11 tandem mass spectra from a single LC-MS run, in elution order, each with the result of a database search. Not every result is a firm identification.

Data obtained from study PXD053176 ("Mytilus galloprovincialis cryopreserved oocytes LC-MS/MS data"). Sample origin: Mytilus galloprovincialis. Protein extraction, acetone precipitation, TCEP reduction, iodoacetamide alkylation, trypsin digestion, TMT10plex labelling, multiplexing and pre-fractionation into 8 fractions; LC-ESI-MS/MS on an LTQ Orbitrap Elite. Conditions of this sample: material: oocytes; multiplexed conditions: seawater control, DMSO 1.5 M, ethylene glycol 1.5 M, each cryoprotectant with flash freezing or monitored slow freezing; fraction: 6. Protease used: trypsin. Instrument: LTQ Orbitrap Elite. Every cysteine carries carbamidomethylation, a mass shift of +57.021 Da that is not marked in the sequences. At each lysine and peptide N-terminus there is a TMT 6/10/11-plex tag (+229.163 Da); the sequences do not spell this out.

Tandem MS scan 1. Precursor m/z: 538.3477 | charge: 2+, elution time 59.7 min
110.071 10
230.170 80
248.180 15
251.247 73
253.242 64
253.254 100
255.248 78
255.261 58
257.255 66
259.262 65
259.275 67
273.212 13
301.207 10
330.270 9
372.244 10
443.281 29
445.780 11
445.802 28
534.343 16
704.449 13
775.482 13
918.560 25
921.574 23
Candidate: AAAVASK, 0.50
Identified fragments: 534.343 [y3] | 704.449 [y5] | 775.482 [y6] | 301.207 [b1] | 372.244 [b2] | 443.281 [b3] | 273.212 [a1] | 230.170 [whole tag]

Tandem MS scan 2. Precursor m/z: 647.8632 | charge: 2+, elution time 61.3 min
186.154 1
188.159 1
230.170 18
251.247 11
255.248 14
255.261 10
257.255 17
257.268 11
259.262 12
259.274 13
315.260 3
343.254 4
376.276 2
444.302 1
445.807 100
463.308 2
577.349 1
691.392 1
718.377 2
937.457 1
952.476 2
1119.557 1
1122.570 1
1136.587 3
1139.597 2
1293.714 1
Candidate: LTCNNSK, 0.90
Calculated monoisotopic mass: 1293.7117 Da
Identified fragments: 376.276 [y1] | 463.308 [y2] | 577.349 [y3] | 691.392 [y4] | 952.476 [y6] | 343.254 [b1] | 444.302 [b2] | 718.377 [b4] | 315.260 [a1] | 230.170 [whole tag]

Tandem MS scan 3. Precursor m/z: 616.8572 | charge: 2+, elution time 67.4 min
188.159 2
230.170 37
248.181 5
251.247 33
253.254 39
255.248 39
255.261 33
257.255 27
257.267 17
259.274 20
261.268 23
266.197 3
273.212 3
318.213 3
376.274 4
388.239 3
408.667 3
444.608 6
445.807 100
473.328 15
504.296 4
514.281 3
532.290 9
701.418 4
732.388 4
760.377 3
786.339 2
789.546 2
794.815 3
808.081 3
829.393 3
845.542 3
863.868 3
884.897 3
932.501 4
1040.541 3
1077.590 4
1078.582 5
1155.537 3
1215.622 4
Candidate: ASGSPMPK, 0.80
Identified fragments: 376.274 [y1] | 473.328 [y2] | 701.418 [y4] | 932.501 [y7] | 388.239 [b2] | 532.290 [b4] | 760.377 [b6] | 514.281 [b4-H2O] | 273.212 [a1] | 504.296 [a4] | 732.388 [a6] | 230.170 [whole tag]

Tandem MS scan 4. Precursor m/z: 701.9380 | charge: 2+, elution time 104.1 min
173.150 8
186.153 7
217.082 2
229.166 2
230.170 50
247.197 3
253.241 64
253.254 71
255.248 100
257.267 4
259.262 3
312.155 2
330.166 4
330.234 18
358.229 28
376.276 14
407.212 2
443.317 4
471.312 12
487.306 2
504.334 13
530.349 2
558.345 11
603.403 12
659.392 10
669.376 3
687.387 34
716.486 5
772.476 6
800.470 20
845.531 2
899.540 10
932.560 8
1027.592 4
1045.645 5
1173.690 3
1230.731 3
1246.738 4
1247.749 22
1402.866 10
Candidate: QLSEIVQK, 0.98
Calculated monoisotopic mass: 1401.8597 Da
Identified fragments: 376.276 [y1] | 504.334 [y2] | 603.403 [y3] | 716.486 [y4] | 845.531 [y5] | 932.560 [y6] | 1045.645 [y7] | 358.229 [b1] | 471.312 [b2] | 558.345 [b3] | 687.387 [b4] | 800.470 [b5] | 899.540 [b6] | 1027.592 [b7] | 487.306 [y2-NH3] | 669.376 [b4-H2O] | 330.234 [a1] | 443.317 [a2] | 530.349 [a3] | 659.392 [a4] | 772.476 [a5] | 1402.866 [prec] | 312.155 [internal LSE-H2O] | 330.166 [internal LSE] | 230.170 [whole tag]

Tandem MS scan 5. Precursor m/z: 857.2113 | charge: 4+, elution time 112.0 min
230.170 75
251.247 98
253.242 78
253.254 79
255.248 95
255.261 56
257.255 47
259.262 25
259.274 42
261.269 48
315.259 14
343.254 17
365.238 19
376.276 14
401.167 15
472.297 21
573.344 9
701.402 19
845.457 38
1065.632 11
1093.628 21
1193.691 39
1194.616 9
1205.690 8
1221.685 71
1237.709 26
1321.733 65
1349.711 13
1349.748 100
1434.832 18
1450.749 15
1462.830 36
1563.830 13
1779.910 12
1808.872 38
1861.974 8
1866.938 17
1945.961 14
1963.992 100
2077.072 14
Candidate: none found

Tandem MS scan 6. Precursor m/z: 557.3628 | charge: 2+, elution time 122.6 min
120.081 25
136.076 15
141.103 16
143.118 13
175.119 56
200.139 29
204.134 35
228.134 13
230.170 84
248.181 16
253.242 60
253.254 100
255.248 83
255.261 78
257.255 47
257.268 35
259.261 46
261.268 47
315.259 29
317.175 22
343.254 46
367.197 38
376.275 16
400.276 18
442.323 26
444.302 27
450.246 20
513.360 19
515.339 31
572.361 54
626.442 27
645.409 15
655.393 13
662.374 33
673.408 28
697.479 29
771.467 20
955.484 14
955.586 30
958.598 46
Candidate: LVALAIER, 0.90
Calculated monoisotopic mass: 1112.7120 Da
Identified fragments: 175.119 [y1] | 771.467 [y7] | 343.254 [b1] | 442.323 [b2] | 513.360 [b3] | 626.442 [b4] | 697.479 [b5] | 315.259 [a1] | 230.170 [whole tag]

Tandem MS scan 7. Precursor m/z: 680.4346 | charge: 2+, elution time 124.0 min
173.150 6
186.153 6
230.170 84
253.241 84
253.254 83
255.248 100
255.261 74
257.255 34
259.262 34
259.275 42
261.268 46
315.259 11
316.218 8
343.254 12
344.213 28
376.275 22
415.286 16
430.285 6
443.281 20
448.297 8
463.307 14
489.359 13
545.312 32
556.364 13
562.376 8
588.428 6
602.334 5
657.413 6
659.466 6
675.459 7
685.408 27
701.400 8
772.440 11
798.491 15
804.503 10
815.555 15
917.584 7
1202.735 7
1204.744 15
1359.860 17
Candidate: NVIELVSK, 0.98
Calculated monoisotopic mass: 1358.8539 Da
Identified fragments: 376.275 [y1] | 463.307 [y2] | 562.376 [y3] | 675.459 [y4] | 804.503 [y5] | 917.584 [y6] | 344.213 [b1] | 443.281 [b2] | 556.364 [b3] | 685.408 [b4] | 798.491 [b5] | 316.218 [a1] | 415.286 [a2] | 657.413 [a4] | 1359.860 [prec] | 230.170 [whole tag]

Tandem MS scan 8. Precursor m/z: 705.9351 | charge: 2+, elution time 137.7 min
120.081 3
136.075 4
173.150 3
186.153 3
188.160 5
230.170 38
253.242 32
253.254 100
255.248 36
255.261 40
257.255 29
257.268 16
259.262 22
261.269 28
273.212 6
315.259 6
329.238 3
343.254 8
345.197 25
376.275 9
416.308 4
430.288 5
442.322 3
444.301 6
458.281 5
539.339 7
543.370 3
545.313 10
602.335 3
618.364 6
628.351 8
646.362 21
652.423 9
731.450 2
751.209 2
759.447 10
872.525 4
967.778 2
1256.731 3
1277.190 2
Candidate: DLSTILYK, 0.95
Calculated monoisotopic mass: 1409.8536 Da
Identified fragments: 376.275 [y1] | 539.339 [y2] | 652.423 [y3] | 345.197 [b1] | 458.281 [b2] | 545.313 [b3] | 646.362 [b4] | 759.447 [b5] | 872.525 [b6] | 628.351 [b4-H2O] | 430.288 [a2] | 618.364 [a4] | 731.450 [a5] | 136.075 [imm(Y)] | 230.170 [whole tag]

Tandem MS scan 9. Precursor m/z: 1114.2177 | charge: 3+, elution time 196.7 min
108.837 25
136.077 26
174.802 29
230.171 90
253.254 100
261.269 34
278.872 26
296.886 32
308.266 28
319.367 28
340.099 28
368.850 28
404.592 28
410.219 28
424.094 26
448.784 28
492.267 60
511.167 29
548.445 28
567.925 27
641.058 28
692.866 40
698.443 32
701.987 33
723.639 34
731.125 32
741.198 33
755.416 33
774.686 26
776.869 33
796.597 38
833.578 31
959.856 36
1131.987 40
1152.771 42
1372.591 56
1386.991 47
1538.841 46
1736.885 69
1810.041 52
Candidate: no peptide assigned

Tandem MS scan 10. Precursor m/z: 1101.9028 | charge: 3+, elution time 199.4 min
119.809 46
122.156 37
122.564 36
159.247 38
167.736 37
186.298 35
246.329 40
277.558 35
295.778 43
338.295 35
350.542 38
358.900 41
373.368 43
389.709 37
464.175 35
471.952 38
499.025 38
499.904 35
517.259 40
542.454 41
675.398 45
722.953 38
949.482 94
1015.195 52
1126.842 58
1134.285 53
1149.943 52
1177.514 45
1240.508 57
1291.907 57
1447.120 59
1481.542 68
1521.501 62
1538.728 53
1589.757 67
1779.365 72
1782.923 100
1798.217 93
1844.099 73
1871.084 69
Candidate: HLGRTHFIGTGDLINNYRNPQPM(ox)NHR, 0.60
Identified fragments: 675.398 [b10^2]

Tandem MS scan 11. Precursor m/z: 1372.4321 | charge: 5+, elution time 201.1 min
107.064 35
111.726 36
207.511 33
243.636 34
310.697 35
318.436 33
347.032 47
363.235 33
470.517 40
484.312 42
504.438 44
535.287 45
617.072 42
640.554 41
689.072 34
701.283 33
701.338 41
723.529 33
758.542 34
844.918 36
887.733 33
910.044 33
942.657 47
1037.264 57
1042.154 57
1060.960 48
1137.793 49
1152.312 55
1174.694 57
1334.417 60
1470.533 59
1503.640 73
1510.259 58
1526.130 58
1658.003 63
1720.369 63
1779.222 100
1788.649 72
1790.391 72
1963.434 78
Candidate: unassigned